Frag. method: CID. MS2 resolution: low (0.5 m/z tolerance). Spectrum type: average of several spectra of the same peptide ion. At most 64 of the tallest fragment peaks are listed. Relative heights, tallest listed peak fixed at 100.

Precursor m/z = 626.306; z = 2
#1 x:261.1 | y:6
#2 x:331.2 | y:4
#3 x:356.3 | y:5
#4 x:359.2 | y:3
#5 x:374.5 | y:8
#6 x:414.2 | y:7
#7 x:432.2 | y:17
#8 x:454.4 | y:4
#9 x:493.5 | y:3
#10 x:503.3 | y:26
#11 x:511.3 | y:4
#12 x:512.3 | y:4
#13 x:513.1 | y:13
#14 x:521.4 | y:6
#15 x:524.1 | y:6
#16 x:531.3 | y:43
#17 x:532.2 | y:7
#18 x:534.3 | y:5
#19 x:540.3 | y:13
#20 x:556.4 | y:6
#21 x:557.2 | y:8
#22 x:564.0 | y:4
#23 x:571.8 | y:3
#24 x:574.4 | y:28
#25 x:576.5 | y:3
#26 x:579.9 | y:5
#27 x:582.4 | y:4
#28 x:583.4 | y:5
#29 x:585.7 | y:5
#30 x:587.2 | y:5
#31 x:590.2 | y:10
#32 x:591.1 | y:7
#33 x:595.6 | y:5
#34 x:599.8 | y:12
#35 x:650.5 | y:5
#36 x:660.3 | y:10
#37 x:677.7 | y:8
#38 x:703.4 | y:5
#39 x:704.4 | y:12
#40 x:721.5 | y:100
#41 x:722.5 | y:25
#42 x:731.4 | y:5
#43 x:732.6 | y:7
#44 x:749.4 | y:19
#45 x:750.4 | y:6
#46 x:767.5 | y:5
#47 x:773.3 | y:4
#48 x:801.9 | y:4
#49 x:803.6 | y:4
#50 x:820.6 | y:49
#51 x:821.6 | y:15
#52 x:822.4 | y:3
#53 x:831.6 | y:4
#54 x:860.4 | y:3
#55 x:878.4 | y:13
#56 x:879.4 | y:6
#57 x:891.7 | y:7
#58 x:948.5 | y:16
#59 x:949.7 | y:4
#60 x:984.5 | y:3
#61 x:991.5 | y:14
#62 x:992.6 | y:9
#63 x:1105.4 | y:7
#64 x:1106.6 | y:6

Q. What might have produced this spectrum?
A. GDMGAVFAEINK - confident

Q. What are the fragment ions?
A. y(2) +NK (261.1); y(4) +EI (503.3); y(5) +A (574.4); y(6) +F (721.5); y(7) +V (820.6); y(9) +GA (948.5); y(10)++ +M (540.3); b(5) (432.2); b(6) +V (531.3); b(8) +FA (749.4); b(9) +E (878.4); b(10) +I (991.5); y(3)-H2O (356.3); y(5)-H2O (556.4); y(6)-H2O (703.4); y(6)-NH3 (704.4); b(5)-H2O (414.2); b(7)-H2O (660.3); b(8)-H2O (731.4); b(9)-H2O (860.4); b(6) 13C (532.2); y(6) 13C (722.5); b(8) 13C (750.4); y(7) 13C (821.6); b(9) 13C (879.4); b(10) 13C (992.6)

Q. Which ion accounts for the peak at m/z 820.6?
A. The peak at m/z 820.6 belongs to y(7), i.e. the last 7 residues (VFAEINK), charge 1+.

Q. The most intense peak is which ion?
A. At m/z 721.5 the ion is y(6), which denotes the last 6 residues (FAEINK), charge 1+.

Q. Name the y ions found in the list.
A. y2, y4, y5, y6, y7, y9 and y10.

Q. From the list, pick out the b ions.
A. b5, b6, b8, b9 and b10.